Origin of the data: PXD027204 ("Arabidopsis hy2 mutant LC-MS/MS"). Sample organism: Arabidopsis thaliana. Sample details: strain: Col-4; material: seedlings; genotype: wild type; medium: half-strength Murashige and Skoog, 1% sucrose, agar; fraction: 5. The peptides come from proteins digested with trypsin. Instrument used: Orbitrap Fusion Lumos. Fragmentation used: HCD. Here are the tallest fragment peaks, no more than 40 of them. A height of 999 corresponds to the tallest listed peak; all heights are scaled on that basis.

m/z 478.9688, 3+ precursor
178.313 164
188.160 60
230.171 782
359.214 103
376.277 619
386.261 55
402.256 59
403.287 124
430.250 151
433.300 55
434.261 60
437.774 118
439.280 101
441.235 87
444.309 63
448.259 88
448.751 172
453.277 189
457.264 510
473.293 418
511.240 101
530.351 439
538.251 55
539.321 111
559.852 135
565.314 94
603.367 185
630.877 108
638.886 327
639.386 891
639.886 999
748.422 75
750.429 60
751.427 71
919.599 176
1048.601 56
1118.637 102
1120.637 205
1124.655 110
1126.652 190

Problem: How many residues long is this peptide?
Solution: Peptide length = 8 residues.

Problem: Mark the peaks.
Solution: intact tag 230.171, y1 376.277, y2 433.300, y4++ 444.309, b5++ 453.277, precursor-NH3+++ 473.293, y3 530.351, y7++ 559.852

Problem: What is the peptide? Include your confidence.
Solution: (+229.16)-SSGSK(+229.16)PGK(+229.16), confident, 99%

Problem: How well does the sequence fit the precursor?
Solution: Against the calculated m/z of 478.9676, the error is +2.4 ppm.

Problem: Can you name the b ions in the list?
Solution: b5.

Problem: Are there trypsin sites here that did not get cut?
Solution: Zero.

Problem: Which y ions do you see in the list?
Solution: y1, y2, y3, y4 and y7.